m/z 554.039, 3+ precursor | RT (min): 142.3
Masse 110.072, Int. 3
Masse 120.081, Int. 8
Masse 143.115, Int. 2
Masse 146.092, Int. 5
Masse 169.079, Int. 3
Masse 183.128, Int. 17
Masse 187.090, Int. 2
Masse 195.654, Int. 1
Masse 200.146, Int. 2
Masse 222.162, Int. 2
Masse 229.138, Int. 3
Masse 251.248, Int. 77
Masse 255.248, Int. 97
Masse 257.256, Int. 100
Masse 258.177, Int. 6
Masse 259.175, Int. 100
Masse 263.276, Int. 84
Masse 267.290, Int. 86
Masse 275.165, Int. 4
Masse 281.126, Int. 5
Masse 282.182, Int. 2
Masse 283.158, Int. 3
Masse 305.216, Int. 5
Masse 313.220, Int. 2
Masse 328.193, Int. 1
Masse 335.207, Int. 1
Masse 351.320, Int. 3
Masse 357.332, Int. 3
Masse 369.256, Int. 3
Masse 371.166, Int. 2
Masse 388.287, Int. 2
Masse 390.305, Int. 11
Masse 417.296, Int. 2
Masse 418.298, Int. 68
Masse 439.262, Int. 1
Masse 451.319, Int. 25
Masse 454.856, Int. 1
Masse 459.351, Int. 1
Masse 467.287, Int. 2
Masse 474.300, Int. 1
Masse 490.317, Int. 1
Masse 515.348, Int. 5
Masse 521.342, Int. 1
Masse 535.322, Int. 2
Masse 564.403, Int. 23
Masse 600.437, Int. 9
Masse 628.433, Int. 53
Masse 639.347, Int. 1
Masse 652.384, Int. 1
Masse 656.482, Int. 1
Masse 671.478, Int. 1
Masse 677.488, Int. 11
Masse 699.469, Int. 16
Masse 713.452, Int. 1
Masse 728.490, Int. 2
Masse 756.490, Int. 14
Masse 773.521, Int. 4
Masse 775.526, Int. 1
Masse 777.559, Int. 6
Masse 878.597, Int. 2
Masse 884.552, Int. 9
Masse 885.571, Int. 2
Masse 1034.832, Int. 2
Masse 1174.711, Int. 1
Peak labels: 282.18 -> PLA internal; 305.22 -> cleaved tag; 390.31 -> a1+; 418.30 -> b1+; 451.32 -> y1+; 515.35 -> b2+; 564.40 -> y2+; 600.44 -> a3+; 628.43 -> b3+; 671.48 -> a4+; 677.49 -> y3+; 699.47 -> b4+; 756.49 -> b5+; 884.55 -> b6+
Assignment: [+304.2071]-LPLAGQVLLK[+304.2071] (high, 99%)
Molecular formula: C66[13C]14H140N14[15N]4O18
Calculated mass: 1659.0944 Da
Cleavages seen: 9 of 9
Protein: Insulin-like growth factor 2 mRNA-binding protein 2 (Igf2bp2, A0A9J7FV91)
Protein positions: 28-37
Taxon: Cricetulus griseus

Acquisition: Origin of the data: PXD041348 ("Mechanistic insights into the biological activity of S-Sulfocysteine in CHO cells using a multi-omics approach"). Organism of origin: Cricetulus griseus. Recorded for this sample: run type: fraction series; strain: CHO-K1 GS; material: cells; extract: tryptic peptides, high pH reversed-phase fraction; fraction: fraction 4. The protein sample was treated with trypsin for digestion. Spectra were acquired on timsTOF Pro.